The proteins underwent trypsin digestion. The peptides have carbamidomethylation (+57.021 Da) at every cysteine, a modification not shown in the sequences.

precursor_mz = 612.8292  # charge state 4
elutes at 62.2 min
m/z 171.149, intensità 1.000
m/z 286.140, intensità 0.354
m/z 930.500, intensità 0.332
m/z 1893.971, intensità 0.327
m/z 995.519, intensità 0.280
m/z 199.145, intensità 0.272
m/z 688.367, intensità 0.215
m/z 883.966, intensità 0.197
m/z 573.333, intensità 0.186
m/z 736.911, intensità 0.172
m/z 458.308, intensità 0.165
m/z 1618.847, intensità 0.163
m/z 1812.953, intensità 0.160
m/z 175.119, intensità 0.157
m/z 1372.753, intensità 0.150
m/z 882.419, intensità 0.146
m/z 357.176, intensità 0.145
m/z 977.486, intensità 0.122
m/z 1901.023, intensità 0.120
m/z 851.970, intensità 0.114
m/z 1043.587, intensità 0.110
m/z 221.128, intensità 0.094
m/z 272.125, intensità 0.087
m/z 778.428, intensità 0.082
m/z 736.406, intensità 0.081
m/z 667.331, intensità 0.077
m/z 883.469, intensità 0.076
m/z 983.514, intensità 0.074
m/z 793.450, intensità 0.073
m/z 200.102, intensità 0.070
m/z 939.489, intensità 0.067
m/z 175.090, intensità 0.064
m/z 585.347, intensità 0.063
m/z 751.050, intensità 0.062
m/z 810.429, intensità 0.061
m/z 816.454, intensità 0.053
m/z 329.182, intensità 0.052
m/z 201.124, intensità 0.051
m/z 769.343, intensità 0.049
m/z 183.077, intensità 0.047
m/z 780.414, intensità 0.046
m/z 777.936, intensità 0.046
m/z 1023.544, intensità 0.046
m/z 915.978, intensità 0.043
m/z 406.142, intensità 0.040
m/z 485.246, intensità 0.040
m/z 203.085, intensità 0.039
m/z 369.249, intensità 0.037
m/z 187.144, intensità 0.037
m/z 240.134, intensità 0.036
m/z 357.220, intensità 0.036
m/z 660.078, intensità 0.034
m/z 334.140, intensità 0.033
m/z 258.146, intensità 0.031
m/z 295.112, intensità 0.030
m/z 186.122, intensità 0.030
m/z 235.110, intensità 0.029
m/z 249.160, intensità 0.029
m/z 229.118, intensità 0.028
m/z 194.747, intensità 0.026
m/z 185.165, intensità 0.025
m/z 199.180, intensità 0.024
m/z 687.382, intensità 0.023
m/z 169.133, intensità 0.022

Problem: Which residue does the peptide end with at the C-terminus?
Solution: That is arginine (R).

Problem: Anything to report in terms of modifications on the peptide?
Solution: Yes: oxidation on M9.

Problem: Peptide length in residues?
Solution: 22 residues long.

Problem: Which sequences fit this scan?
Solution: VVGDLAQFM(+15.99)VSNKLNKDDVLAR
Certainty: 99%

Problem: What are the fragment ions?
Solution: 171.149 [a2+], 175.119 [y1+], 199.145 [b2+], 200.102 [internal AQ], 201.124 [internal DL-CO], 229.118 [internal DL], 272.125 [internal VGD], 286.140 [internal GDL], 295.112 [internal FM(+15.99)], 357.176 [internal GDLA], 458.308 [y4+], 573.333 [y5+], 688.367 [y6+], 736.406 [y13++], 816.454 [y7+], 883.469 [y15++], 930.500 [y8+], 977.486 [b9+], 1043.587 [y9+], 1372.753 [y12+], 1618.847 [y14+], 1893.971 [y16+], 1901.023 [y17-CH4SO+]

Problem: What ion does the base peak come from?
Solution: m/z 171.149, ion a2+, the first 2 residues (VV), charge 1+, minus CO.

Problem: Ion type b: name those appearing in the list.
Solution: b2 and b9.